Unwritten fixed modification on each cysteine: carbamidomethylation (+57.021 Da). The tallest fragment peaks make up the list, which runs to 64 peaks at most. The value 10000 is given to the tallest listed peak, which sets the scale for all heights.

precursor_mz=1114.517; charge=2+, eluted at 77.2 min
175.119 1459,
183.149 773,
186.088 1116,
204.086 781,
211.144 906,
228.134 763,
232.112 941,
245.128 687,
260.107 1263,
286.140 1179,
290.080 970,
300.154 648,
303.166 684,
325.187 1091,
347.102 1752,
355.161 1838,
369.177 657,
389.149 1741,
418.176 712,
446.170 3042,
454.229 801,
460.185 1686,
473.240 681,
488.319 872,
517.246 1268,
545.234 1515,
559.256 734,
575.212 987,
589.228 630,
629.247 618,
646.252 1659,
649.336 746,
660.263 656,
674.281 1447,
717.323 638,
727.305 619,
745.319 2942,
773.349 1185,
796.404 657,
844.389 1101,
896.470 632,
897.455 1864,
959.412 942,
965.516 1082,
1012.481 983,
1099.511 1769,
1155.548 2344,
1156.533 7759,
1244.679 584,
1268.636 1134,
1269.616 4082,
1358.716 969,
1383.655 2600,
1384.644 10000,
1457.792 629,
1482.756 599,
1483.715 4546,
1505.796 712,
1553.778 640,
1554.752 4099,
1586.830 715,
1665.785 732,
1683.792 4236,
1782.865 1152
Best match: not identified
Measured neutral mass: 2227.019 Da

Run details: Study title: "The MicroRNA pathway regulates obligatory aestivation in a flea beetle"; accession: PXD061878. The sample was sourced from Psylliodes chrysocephalus. Proteins were cut into peptides with trypsin. Instrument: Q Exactive; fragmentation: HCD.